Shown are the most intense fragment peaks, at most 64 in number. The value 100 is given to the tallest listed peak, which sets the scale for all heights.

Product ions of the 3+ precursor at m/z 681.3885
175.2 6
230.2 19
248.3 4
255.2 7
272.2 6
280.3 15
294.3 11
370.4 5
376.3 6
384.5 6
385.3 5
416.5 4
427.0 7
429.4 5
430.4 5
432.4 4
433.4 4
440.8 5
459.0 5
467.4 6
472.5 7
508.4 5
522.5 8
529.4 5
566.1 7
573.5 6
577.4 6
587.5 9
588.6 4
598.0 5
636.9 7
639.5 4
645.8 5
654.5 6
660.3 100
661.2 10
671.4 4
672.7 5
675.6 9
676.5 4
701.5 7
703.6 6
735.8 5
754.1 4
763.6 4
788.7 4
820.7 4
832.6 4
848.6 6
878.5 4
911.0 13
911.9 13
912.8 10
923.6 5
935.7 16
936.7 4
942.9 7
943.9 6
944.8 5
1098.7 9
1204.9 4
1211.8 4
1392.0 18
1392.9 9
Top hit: [+229.1629]-K[+229.1629]PM[+15.9949]LYSFQTSLPR, secure, 99%
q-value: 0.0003
Observed mass: 2041.144 Da
Annotation: 935.7 y8+; 294.3 b1++; 675.6 precursor-H2O+++; 587.5 b1+; 1098.7 y9+; 701.5 y6+; 472.5 y4+; 573.5 y5+; 272.2 y2+; 848.6 y7+; 175.2 y1+; 735.8 b8++; 1211.8 y10+; 936.7 y8+ isotope; 588.6 b1+ isotope

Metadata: The sample originates from Homo sapiens. Digestion: trypsin. The measurements used Orbitrap Fusion as the mass spectrometer and HCD for fragmentation. MS2 resolution: low (0.5 m/z tolerance).